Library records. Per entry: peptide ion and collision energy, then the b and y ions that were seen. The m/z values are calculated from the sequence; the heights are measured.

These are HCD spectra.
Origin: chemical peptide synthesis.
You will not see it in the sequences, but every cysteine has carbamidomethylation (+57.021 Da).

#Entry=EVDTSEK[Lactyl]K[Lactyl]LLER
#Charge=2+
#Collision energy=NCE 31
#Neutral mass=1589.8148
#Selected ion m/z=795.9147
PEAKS
175.119|100% [y1] 229.118|28% [b2] 304.162|63% [y2] 344.145|10% [b3] 417.246|60% [y3]
445.193|6% [b4] 465.785|2% [y6^2+] 530.330|37% [y4] 531.253|1% [b8^2+] 573.822|2% [y8^2+]
730.446|51% [y5] 930.562|59% [y6] 1059.604|45% [y7] 1061.500|1% [b8] 1146.636|76% [y8]
1174.584|3% [b9] 1247.684|21% [y9] 1362.711|35% [y10]

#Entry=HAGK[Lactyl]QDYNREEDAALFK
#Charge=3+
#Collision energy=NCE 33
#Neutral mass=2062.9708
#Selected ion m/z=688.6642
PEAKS
147.113|41% [y1] 209.103|72% [b2] 266.125|3% [b3] 294.181|54% [y2] 407.265|11% [y3]
466.241|6% [b4] 478.302|5% [y4] 549.340|13% [y5] 571.771|2% [b9^2+] 594.299|5% [b5]
596.801|2% [y10^2+] 636.292|3% [b10^2+] 678.333|9% [y11^2+] 700.813|3% [b11^2+] 709.326|15% [b6]
758.327|42% [b12^2+] 793.845|44% [b13^2+] 799.876|2% [y13^2+] 829.364|100% [b14^2+] 872.390|10% [b7]
885.906|29% [b15^2+] 922.452|2% [y8] 928.445|33% [y15^2+] 959.440|3% [b16^2+] 963.963|20% [y16^2+]

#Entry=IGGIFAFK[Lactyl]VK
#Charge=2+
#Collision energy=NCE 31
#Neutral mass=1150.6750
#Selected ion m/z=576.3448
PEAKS
147.113|14% [y1] 171.113|39% [b2] 228.134|99% [b3] 246.181|8% [y2] 341.218|8% [b4]
406.239|5% [y6^2+] 446.297|32% [y3] 503.292|1% [b9^2+] 559.324|1% [b6] 593.366|35% [y4]
664.403|38% [y5] 811.471|100% [y6] 924.555|4% [y7] 981.577|20% [y8] 1038.598|59% [y9]

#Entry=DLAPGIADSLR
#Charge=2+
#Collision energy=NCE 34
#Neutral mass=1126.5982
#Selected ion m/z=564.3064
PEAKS
175.119|15% [y1] 229.118|59% [b2] 288.203|3% [y2] 300.155|7% [b3] 375.235|19% [y3]
414.732|61% [y8^2+] 450.251|2% [y9^2+] 454.230|5% [b5] 490.262|10% [y4] 561.299|39% [y5]
674.383|16% [y6] 731.405|52% [y7] 828.457|100% [y8] 899.495|8% [y9]

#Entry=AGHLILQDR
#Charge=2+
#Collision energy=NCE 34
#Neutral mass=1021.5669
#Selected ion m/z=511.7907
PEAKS
129.066|2% [b2] 175.119|45% [y1] 266.125|79% [b3] 266.148|1% [y4^2+] 290.146|3% [y2]
379.209|27% [b4] 418.204|12% [y3] 447.761|31% [y7^2+] 476.272|7% [y8^2+] 492.293|10% [b5]
531.289|48% [y4] 605.377|2% [b6] 644.373|100% [y5] 757.457|97% [y6] 894.516|2% [y7]
951.537|1% [y8]

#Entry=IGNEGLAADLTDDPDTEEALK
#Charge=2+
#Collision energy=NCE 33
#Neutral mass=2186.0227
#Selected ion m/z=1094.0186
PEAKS
147.113|7% [y1] 171.113|4% [b2] 260.197|8% [y2] 285.156|15% [b3] 331.234|11% [y3]
414.198|11% [b4] 460.277|17% [y4] 471.220|11% [b5] 584.304|6% [b6] 589.319|11% [y5]
655.341|4% [b7] 690.367|23% [y6] 805.394|4% [y7] 841.405|6% [b9] 902.447|100% [y8]
1017.474|21% [y9] 1132.500|17% [y10] 1233.548|24% [y11] 1346.632|20% [y12] 1461.659|22% [y13]
1532.696|21% [y14] 1603.733|24% [y15] 1716.817|3% [y16] 1773.839|5% [y17]

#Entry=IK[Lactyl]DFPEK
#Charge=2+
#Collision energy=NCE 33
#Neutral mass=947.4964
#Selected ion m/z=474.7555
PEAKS
147.113|100% [y1] 276.155|5% [y2] 314.207|8% [b2] 373.208|43% [y3] 418.213|3% [y6^2+]
429.234|12% [b3] 520.277|19% [y4] 576.303|6% [b4] 635.304|18% [y5] 835.420|33% [y6]

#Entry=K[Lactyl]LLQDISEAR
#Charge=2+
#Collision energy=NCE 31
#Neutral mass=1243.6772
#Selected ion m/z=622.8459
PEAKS
175.119|40% [y1] 246.156|14% [y2] 314.207|52% [b2] 375.199|6% [y3] 409.704|5% [y7^2+]
427.292|23% [b3] 462.231|25% [y4] 466.246|3% [y8^2+] 535.790|1% [b9^2+] 575.315|14% [y5]
670.377|3% [b5] 690.342|34% [y6] 783.461|1% [b6] 818.400|57% [y7] 870.493|1% [b7]
931.484|100% [y8] 999.536|2% [b8] 1044.568|29% [y9] 1070.573|1% [b9]